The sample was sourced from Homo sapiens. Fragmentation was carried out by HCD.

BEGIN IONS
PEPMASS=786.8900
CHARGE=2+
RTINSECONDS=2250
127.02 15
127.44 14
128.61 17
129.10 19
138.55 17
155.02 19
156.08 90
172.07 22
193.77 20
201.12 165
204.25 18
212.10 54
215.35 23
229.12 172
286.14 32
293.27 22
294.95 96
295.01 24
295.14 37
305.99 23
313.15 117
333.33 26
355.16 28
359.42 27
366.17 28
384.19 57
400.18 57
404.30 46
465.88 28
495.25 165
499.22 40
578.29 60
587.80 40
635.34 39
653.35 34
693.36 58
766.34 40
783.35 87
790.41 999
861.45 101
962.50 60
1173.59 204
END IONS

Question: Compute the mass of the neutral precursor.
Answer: It is 1571.765 Da, since (m/z − 1.00728) × 2 gives that value.

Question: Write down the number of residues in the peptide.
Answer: Its length is 15 residues.

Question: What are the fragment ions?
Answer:
- 156.08: y1+
- 172.07: GN internal
- 201.12: a2+
- 212.10: NP internal
- 229.12: b2+
- 286.14: b3+
- 295.14: PNT-H2O internal
- 313.15: PNT internal
- 384.19: PNTA internal
- 400.18: b4+
- 495.25: y4+
- 578.29: y5-H2O+
- 635.34: PPTPEL internal
- 693.36: y6+
- 766.34: b8-NH3+
- 783.35: b8+
- 790.41: y7+
- 861.45: y8+
- 962.50: y9+
- 1173.59: y11+

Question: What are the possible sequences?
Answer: DLGNPNTAPPTPELH - high, 99%

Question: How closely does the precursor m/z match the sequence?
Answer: With a calculated m/z of 786.8863, the error comes to +4.7 ppm.

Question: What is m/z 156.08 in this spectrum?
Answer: At m/z 156.08: y1+, corresponding to the last residue (H), charge 1+.